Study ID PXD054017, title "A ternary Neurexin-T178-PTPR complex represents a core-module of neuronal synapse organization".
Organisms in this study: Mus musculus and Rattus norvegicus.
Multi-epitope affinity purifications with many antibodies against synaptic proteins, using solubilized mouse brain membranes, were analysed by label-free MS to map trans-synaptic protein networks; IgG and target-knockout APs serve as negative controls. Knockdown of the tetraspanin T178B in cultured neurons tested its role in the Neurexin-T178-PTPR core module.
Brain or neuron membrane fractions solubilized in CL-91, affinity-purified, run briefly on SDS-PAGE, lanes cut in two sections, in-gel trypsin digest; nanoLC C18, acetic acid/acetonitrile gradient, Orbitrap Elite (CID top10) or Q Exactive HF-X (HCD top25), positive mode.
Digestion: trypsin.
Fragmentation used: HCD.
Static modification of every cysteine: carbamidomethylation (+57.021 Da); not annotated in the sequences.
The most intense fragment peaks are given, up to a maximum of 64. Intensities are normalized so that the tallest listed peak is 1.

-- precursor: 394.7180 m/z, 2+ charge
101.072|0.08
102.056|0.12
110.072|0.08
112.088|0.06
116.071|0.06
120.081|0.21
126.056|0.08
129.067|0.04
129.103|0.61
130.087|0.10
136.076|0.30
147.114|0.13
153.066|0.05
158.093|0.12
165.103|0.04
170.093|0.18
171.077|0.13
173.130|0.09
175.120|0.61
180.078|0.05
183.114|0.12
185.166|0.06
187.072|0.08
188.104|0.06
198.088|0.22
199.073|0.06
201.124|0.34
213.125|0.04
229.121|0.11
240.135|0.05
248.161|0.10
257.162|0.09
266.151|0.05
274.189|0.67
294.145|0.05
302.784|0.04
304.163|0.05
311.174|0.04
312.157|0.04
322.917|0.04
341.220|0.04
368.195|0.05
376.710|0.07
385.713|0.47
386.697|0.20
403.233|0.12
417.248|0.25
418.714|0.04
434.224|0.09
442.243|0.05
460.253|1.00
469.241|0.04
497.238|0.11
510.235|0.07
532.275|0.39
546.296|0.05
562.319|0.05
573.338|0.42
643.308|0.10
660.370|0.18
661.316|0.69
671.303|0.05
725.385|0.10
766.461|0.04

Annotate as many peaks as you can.
101.07 = a1, 102.06 = immonium E, 112.09 = immonium R-NH3, 158.09 = y1-NH3, 173.13 = internal SL-CO, 175.12 = y1, 183.11 = internal SL-H2O, 187.07 = internal GE, 188.10 = a2, 198.09 = b2-H2O, 199.07 = b2-NH3, 201.12 = internal SL, 229.12 = internal EV, 257.16 = y2-NH3, 274.19 = y2, 311.17 = b3-H2O, 312.16 = b3-NH3, 368.20 = b4-H2O, 385.71 = prec-H2O 2+, 403.23 = y3, 442.24 = y4-H2O, 460.25 = y4, 497.24 = b5-H2O, 573.34 = y5, 660.37 = y6

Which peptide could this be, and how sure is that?
QSLGEVR
Posterior probability: 99%

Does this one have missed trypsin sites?
It has none.